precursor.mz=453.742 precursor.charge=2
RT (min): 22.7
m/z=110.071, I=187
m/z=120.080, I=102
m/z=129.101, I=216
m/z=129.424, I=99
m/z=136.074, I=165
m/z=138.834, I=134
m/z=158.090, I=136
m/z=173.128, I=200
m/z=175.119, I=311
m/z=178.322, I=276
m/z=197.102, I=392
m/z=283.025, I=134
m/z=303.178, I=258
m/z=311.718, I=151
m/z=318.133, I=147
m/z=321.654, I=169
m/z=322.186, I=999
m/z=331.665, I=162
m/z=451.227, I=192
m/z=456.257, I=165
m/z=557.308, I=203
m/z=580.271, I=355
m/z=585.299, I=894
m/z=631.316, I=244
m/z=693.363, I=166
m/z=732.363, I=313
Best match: GRIEEFR
Reliability: 99%
PTMs: none
Chemical formula: C39H63N13O12
Explained intensity: 59%
Backbone bonds with an ion: 5 of 6
Precursor neutral mass: 905.469 Da
Stretches of unproven order: G1-R2
Ions assigned: {"175.12": "y1", "322.19": "y2", "451.23": "y3", "580.27": "y4", "693.36": "y5", "456.26": "b4", "585.30": "b5", "732.36": "b6", "158.09": "y1-17", "197.10": "b2-17", "120.08": "F immonium"}

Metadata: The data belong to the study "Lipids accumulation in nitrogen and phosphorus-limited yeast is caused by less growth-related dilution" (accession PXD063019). The study's record names Yarrowia lipolytica and Rhodotorula toruloides. The sample: strain: IFO0880; material: cells; method: label-free data-dependent acquisition, Orbitrap Fusion Lumos. The proteins were cleaved with trypsin. The fragments were produced by HCD.